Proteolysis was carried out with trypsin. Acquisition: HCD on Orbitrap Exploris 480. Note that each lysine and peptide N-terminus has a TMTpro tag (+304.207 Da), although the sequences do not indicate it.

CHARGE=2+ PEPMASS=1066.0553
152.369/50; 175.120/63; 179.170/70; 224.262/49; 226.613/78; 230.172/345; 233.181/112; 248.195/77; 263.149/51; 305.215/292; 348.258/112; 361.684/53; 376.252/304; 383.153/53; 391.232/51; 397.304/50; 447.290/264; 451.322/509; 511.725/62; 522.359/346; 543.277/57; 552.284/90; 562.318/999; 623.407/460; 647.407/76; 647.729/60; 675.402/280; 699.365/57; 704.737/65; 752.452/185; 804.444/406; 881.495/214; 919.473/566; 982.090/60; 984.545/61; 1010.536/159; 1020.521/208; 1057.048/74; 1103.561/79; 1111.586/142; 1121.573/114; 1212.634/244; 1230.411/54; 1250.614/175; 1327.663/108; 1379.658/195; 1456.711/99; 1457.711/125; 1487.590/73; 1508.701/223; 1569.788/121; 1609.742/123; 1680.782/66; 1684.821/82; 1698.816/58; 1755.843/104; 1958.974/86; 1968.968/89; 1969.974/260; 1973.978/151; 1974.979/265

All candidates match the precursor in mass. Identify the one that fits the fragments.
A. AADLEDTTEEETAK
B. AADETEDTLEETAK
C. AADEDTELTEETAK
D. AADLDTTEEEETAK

(A)
How many b and y ions does each candidate match? 26 for A, 16 for B, 16 for C and 20 for D.

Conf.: secure, 99%
Marked peaks: 305.215: tag ion, 348.258: a1, 376.252: b1, 447.290: b2, 451.322: y1, 522.359: y2, 562.318: b3, 623.407: y3, 647.407: a4, 675.402: b4, 752.452: y4, 804.444: b5, 881.495: y5, 919.473: b6, 1010.536: y6, 1020.521: b7, 1057.048: precursor-H2O²⁺, 1103.561: b8-H2O, 1111.586: y7, 1121.573: b8, 1212.634: y8, 1250.614: b9, 1327.663: y9, 1379.658: b10, 1456.711: y10, 1457.711: y10 M+1, 1508.701: b11, 1569.788: y11, 1609.742: b12, 1680.782: b13, 1684.821: y12, 1755.843: y13